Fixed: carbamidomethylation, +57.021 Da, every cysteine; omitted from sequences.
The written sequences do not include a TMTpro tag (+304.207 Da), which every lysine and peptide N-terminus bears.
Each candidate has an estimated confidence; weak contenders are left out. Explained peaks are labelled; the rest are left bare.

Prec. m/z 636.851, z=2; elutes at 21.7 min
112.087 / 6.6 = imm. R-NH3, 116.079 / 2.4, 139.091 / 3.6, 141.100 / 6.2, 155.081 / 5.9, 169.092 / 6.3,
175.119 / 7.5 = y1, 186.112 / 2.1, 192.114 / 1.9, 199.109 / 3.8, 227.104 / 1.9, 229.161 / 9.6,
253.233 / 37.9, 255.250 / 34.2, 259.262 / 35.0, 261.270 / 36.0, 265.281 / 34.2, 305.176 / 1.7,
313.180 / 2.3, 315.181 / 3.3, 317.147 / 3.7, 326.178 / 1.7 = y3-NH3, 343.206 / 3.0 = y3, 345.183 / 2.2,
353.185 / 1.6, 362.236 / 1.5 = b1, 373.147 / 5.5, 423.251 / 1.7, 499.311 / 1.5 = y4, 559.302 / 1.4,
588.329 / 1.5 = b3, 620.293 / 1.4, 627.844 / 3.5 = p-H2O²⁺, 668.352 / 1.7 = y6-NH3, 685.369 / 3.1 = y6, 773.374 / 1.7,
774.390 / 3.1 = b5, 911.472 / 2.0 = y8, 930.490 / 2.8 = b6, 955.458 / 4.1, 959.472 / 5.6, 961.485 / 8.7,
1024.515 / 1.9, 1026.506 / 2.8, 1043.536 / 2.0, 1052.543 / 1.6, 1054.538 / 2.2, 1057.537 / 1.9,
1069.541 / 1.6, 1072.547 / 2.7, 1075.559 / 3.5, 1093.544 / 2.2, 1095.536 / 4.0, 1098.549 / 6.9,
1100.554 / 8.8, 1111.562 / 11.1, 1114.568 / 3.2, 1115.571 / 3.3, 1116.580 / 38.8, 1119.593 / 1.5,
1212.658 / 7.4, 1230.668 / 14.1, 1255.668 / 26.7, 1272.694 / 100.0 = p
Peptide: GPEGERPAR
Probability correct: 90%
Next best: none
Precursor neutral mass: 1271.687 Da

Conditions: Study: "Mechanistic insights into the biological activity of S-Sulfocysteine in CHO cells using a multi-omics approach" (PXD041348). In terms of species, the sample is from Cricetulus griseus. Conditions of this sample: run type: fraction series; strain: CHO-K1 GS; material: cells; extract: tryptic peptides, high pH reversed-phase fraction; fraction: fraction 1. Enzymatic digestion was performed using trypsin. Acquired on timsTOF Pro.